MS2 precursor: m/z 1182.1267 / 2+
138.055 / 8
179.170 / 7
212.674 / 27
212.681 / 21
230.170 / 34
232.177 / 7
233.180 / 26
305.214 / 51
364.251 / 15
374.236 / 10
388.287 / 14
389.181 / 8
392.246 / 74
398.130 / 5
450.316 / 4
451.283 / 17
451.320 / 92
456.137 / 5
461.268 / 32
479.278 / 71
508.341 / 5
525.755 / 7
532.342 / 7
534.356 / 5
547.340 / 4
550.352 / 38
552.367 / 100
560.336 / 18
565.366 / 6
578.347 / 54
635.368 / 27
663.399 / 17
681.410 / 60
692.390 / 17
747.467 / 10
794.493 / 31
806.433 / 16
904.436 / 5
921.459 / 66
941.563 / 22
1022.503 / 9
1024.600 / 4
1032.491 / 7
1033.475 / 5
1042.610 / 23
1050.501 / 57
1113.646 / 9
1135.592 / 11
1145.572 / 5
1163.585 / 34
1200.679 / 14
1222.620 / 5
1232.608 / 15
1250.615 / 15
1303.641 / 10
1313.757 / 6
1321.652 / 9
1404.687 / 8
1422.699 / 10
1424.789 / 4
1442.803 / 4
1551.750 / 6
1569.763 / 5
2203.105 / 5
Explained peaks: y1 = 451.320 | y2 = 552.367 | y3 = 681.410 | y4 = 794.493 | y5 = 941.563 | y6 = 1042.610 | y7 = 1113.646 | y8 = 1200.679 | y9 = 1313.757 | y10 = 1442.803 | b1 = 392.246 | b2 = 479.278 | b3 = 578.347 | b4 = 635.368 | b5 = 692.390 | b6 = 806.433 | b7 = 921.459 | b8 = 1050.501 | b9 = 1163.585 | b10 = 1250.615 | b11 = 1321.652 | b12 = 1422.699 | b13 = 1569.763 | y2-H2O = 534.356 | y3-H2O = 663.399 | y6-H2O = 1024.600 | y10-H2O = 1424.789 | b2-H2O = 461.268 | b3-H2O = 560.336 | b7-NH3 = 904.436 | b8-H2O = 1032.491 | b8-NH3 = 1033.475 | b9-H2O = 1145.572 | b10-H2O = 1232.608 | b11-H2O = 1303.641 | b12-H2O = 1404.687 | b13-H2O = 1551.750 | a1 = 364.251 | a2 = 451.283 | a3 = 550.352 | a8 = 1022.503 | a9 = 1135.592 | a10 = 1222.620 | cleaved tag = 305.214
Suggested sequence: (tmtpro)-SSVGGNDELSATFLETK(tmtpro)
Probability: 90%
Alternatives: nothing close
Mods: a TMTpro tag on the N-terminus and a TMTpro tag on K17
Formula: C90[13C]14H169N21[15N]4O36
Mass error: -5.3 ppm
Observed mass: 2362.239 Da
Order not fixed by the main ion series: none

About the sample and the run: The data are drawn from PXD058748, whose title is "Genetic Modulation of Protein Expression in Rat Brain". Derived from Rattus norvegicus. The digest was prepared with trypsin. The instrument in this experiment was Orbitrap Fusion; ions were fragmented by HCD.